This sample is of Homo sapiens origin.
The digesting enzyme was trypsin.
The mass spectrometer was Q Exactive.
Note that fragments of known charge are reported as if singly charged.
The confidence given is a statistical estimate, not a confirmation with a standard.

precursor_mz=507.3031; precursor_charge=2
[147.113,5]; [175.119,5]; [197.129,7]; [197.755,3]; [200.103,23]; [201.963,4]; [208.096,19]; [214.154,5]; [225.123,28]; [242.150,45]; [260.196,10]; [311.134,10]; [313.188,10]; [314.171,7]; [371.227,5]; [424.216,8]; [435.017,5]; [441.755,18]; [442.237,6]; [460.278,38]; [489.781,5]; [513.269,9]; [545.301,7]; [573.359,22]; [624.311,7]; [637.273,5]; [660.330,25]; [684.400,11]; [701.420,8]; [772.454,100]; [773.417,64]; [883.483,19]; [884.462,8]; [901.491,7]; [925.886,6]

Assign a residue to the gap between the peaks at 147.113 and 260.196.
Peak-to-peak difference 113.083; matches leucine or isoleucine (L/I), residue mass 113.084.

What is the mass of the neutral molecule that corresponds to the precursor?
Result 1012.592 Da; calc: (m/z − 1.00728) × 2.

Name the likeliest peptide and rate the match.
- LQAQIAELK: 0.99

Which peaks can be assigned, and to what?
147.113 [y1]; 200.103 [int QA]; 214.154 [a2]; 225.123 [b2-NH3]; 242.150 [b2]; 260.196 [y2]; 313.188 [b3]; 314.171 [int IAE]; 371.227 [y3-H2O]; 424.216 [b4-NH3]; 441.755 [y8-H2O(2+)]; 460.278 [y4]; 573.359 [y5]; 684.400 [y6-NH3]; 701.420 [y6]; 772.454 [y7]; 883.483 [y8-NH3]

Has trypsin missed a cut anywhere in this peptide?
Zero.

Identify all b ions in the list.
b2 and b3.